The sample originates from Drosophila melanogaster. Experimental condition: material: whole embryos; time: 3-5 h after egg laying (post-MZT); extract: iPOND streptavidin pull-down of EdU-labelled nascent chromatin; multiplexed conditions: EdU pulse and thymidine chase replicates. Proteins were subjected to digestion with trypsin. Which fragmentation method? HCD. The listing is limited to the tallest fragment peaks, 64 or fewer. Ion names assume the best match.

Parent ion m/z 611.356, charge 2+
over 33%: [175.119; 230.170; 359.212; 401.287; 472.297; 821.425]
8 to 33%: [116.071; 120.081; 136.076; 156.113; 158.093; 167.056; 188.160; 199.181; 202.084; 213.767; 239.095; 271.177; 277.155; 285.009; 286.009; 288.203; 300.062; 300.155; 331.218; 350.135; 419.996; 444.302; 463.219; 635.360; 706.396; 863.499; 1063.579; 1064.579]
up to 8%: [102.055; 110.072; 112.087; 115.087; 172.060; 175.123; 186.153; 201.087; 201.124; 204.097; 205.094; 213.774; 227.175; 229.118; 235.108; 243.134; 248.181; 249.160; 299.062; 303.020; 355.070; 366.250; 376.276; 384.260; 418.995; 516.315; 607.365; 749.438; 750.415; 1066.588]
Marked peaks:
- y1 +R, 175.119
- y2 +L, 288.203
- y3 +L, 401.287
- y4 +D, 516.315
- y6 +YA, 750.415
- y7 +I, 863.499
- b1 +[TMT6plex]-E, 359.212
- b2 +I, 472.297
- b3 +Y, 635.360
- b4 +A, 706.396
- b5 +D, 821.425
- y1-NH3, 158.093
- y2-NH3, 271.177
- y3-NH3, 384.260
- a1, 331.218
- a2, 444.302
- a3, 607.365
- LL-CO internal, 199.181
- DL-CO internal, 201.124
- LL internal, 227.175
- DL internal, 229.118
- YA internal, 235.108
- IY-CO internal, 249.160
- IY internal, 277.155
- ADL internal, 300.155
- YAD internal, 350.135
- IYAD internal, 463.219
- imm. E, 102.055
- imm. R-NH3, 112.087
- imm. Y, 136.076
- intact tag, 230.170
Possible peptides:
* [TMT6plex]-EIYADLLR, 0.99
Mods: a TMT 6/10/11-plex tag on the N-terminus | Elemental formula: C53[13C]4H93N12[15N]O16 | Calculated monoisotopic mass: 1220.6968 Da | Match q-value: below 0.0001 | From protein: LD42035p (Dmel\CG5126, Q9VPY7) | Protein positions: 333-340 | Organism: Drosophila melanogaster